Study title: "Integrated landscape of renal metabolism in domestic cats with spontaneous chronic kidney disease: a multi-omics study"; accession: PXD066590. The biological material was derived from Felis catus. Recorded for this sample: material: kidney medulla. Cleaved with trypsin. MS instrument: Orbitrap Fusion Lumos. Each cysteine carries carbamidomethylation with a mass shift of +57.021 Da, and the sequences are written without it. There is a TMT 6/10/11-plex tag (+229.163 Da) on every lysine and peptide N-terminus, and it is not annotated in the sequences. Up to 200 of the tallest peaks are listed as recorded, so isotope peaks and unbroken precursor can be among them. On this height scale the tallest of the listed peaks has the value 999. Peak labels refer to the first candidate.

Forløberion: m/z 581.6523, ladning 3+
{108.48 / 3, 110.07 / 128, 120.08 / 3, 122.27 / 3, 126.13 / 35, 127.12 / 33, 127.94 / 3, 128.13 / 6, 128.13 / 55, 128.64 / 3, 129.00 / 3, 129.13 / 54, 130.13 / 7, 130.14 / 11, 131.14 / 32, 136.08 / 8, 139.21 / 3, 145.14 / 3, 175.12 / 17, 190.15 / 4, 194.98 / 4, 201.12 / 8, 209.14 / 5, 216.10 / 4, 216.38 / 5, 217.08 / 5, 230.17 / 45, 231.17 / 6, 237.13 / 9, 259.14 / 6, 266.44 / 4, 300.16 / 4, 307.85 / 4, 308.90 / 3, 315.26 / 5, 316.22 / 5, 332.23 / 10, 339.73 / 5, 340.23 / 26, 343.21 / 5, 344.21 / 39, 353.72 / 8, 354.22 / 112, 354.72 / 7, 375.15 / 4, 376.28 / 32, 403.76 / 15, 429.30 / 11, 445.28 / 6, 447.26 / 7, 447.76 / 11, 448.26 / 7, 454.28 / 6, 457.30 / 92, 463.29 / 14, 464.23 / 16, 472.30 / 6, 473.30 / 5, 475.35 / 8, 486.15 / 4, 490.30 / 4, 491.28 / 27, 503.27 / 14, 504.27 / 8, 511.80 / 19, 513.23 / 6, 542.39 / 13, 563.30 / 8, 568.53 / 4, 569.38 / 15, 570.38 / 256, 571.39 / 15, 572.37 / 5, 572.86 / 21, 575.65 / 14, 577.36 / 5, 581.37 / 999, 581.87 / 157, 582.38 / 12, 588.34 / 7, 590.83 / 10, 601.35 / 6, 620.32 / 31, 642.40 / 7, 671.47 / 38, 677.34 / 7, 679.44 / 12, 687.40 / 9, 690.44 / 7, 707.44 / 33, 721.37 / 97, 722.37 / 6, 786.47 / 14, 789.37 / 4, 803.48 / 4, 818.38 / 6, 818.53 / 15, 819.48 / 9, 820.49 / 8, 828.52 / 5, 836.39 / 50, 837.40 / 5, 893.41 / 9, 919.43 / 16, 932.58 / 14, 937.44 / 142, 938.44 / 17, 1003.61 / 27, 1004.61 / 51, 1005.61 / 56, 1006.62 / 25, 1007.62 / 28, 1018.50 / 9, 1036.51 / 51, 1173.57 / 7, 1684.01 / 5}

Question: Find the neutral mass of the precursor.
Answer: Applying (m/z − 1.00728) × 3 yields 1741.935 Da.

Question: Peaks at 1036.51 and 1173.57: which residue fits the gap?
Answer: The difference is 137.06, which corresponds to histidine (H), residue mass 137.06.

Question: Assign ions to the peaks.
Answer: 175.12 y1+ +R, 464.23 y4+ +GMT, 563.30 y5+ +V, 620.32 y6+ +G, 721.37 y7+ +T, 836.39 y8+ +D, 937.44 y9+ +T, 1036.51 y10+ +V, 1173.57 y11+ +H, 344.21 b1+ +N, 457.30 b2+ +L, 570.38 b3+ +L, 707.44 b4+ +H, 354.22 b4++, 403.76 b5++ +V, 454.28 b6++ +T, 511.80 b7++ +D, 590.83 b9++ +TG, 259.14 y2-NH3+, 818.38 y8-H2O+, 919.43 y9-H2O+, 1018.50 y10-H2O+, 445.28 b6-H2O++, 316.22 a1+, 429.30 a2+, 542.39 a3+, 679.44 a4+, 575.65 p-H2O+++, 201.12 internal-VT, 209.14 internal-HV-CO, 217.08 internal-TD, 237.13 internal-HV, 375.15 internal-TDTG, 110.07 imm(H), 230.17 cleaved tag, 126.13 tag reporter, 127.12 tag reporter, 128.13 tag reporter, 128.13 tag reporter, 129.13 tag reporter, 130.13 tag reporter, 130.14 tag reporter, 131.14 tag reporter, 231.17 cleaved tag M+1, 354.72 b4++ M+1, 571.39 b3+ M+1, 722.37 y7+ M+1, 837.40 y8+ M+1, 938.44 y9+ M+1

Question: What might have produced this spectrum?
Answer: NLLHVTDTGVGMTR
Confidence in the match: 0.99

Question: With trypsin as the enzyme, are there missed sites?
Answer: No.

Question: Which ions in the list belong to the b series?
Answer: b1, b2, b3, b4, b5, b6, b7 and b9.

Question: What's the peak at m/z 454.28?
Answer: m/z 454.28 is assigned as b6++, that is, the first 6 residues (NLLHVT), charge 2+.